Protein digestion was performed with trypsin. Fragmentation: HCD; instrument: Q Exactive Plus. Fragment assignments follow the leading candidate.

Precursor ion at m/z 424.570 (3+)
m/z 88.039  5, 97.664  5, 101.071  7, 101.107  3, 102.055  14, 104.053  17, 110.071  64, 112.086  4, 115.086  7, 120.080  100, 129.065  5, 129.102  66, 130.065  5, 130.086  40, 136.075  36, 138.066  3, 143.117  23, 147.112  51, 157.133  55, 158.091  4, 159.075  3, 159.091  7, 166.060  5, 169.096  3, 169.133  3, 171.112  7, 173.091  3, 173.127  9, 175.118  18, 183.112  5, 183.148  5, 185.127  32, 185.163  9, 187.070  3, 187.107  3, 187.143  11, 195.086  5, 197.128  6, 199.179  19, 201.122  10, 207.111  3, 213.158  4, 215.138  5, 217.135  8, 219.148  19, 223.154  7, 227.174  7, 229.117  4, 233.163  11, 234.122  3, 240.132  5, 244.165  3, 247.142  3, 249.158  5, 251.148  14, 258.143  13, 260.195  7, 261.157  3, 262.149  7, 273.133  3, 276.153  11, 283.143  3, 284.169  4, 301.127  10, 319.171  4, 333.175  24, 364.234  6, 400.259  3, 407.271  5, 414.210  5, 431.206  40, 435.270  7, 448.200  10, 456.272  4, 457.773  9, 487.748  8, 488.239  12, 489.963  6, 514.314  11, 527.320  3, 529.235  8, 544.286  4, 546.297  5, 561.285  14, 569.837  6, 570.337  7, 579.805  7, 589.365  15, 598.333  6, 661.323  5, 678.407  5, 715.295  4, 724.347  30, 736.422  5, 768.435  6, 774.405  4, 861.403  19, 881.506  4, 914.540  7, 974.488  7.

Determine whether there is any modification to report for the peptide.
The answer is no.

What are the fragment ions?
88.039,Imm-D
101.107,Imm-K
102.055,Imm-E
110.071,Imm-H
129.102,y1-H2O
130.086,y1-NH3
136.075,Imm-Y
147.112,y1
157.133,a2
185.127,b2
258.143,y2-H2O
276.153,y2
333.175,y3
364.234,internal-LLH
414.210,internal-LHY
431.206,y7++
435.270,internal-ALLH
448.200,y4
487.748,y8++
529.235,internal-HYID
544.286,y9++
561.285,y5
579.805,y10++
724.347,y6
861.403,y7
974.488,y8

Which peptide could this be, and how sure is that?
{"IALLHYIDGEK": "99%"}

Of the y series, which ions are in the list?
y1, y2, y3, y4, y5, y6, y7, y8, y9 and y10.

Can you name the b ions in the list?
b2.

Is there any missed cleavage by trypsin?
None.